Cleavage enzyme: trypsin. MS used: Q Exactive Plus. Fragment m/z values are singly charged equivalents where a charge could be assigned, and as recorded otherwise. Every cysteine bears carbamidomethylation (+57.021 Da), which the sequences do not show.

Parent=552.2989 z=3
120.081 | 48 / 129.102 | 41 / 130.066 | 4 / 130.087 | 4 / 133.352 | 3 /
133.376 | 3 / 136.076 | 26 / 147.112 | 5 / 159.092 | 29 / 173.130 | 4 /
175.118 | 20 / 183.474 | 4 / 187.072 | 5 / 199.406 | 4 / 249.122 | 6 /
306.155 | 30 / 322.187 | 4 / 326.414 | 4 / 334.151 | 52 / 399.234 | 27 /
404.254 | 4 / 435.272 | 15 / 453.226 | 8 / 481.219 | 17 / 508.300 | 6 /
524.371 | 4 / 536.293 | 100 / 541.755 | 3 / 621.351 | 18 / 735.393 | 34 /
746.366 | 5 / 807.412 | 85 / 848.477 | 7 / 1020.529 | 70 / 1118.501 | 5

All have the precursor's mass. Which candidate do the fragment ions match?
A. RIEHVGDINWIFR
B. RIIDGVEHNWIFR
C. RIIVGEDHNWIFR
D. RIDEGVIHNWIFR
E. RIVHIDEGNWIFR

Option A. Matches (b and y ions) = 10 for A, 5 for B, 5 for C, 5 for D and 5 for E.

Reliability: near certain, 99%
Ions assigned:
ion	m/z
y1	175.118
y2	322.187
y3	435.272
y4	621.351
y5	735.393
y6	848.477
y8	1020.529
b3	399.234
b4	536.293
b7	807.412
a4	508.300
Imm-F	120.081
Imm-W	159.092